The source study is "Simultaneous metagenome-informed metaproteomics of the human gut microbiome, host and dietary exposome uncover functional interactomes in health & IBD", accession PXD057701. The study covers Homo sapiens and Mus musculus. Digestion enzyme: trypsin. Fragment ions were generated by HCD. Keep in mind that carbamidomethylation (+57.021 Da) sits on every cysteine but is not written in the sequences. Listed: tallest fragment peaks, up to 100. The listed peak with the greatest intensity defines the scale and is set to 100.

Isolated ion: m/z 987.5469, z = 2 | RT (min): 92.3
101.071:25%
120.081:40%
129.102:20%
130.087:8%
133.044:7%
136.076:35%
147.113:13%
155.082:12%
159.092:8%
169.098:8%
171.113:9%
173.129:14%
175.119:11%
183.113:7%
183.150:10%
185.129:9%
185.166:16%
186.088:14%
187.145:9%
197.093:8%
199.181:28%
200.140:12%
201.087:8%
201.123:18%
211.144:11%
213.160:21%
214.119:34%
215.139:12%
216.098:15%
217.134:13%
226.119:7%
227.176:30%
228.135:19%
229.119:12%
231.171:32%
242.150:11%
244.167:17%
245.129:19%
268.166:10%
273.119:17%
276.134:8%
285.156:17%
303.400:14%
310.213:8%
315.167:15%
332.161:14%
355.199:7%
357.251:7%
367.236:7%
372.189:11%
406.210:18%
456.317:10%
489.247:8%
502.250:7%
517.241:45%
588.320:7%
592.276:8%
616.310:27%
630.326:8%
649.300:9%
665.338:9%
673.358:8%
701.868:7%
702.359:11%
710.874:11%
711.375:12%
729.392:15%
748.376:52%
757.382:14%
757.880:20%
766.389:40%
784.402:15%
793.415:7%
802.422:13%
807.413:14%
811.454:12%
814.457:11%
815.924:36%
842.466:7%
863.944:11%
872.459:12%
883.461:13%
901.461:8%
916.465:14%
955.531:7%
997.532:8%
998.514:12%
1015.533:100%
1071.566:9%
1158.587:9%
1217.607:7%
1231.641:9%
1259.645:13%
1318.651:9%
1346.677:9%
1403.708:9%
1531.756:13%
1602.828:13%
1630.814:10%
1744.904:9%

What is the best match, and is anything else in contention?
VNTNYRPGLPFSGQVLLV
ID confidence: 0.99

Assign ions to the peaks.
- 101.07: Q immonium
- 120.08: F immonium
- 136.08: Y immonium
- 197.09: b2-17
- 213.16: y2-18
- 214.12: b2
- 231.17: y2
- 268.17: PGL internal
- 273.12: SGQ internal
- 285.16: GQV internal
- 315.17: b3
- 332.16: PFS internal
- 372.19: SGQV internal
- 517.24: PFSGQ internal
- 592.28: b5
- 616.31: PFSGQV internal
- 630.33: b11^2
- 665.34: b12-17^2
- 702.36: b13^2
- 748.38: b6
- 757.38: b14-18^2
- 757.88: b14-17^2
- 766.39: b14^2
- 807.41: b15-17^2
- 815.92: b15^2
- 863.94: b16-17^2
- 872.46: b16^2
- 997.53: b9-18
- 998.51: b9-17
- 1015.53: b9
- 1259.65: b11
- 1346.68: b12
- 1403.71: b13
- 1531.76: b14
- 1630.81: b15

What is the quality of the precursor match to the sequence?
Since the calculated m/z is 987.5440, the error works out to +2.9 ppm.

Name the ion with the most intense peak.
The annotation at m/z 1015.533 is b9, which stands for the first 9 residues (VNTNYRPGL), charge 1+.